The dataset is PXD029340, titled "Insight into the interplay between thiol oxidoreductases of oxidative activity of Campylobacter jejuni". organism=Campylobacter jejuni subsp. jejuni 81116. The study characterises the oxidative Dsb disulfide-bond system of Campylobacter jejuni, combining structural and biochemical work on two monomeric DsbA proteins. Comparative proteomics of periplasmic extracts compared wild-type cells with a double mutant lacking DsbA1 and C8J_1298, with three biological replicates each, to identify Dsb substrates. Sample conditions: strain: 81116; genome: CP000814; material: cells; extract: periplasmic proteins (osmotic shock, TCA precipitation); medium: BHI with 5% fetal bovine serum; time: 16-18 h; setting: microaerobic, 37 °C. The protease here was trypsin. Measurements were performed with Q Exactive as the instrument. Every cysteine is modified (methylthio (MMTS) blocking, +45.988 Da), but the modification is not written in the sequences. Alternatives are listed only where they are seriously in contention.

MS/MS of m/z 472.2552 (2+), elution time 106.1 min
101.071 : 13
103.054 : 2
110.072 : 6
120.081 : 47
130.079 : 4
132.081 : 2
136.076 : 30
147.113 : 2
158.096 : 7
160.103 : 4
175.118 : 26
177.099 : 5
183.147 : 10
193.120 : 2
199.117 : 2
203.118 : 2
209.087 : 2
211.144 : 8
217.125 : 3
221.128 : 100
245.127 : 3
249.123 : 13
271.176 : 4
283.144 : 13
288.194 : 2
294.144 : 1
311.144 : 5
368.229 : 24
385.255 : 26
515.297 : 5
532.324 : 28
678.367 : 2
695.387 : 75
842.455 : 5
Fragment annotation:
175.118: y1
385.255: y3
532.324: y4
695.387: y5
842.455: y6
249.123: b2
271.176: y2-17
368.229: y3-17
515.297: y4-17
678.367: y5-17
221.128: a2
183.147: internal PL-28
211.144: internal PL
245.127: internal FP
120.081: imm F
136.076: imm Y
Best match: TFYFPLR [99%]
Mods: none | Mass error: -0.5 ppm | Cleavages seen: 5 of 6 | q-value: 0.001 | Observed mass: 942.496 Da | Order not shown by the fragments: P5-L6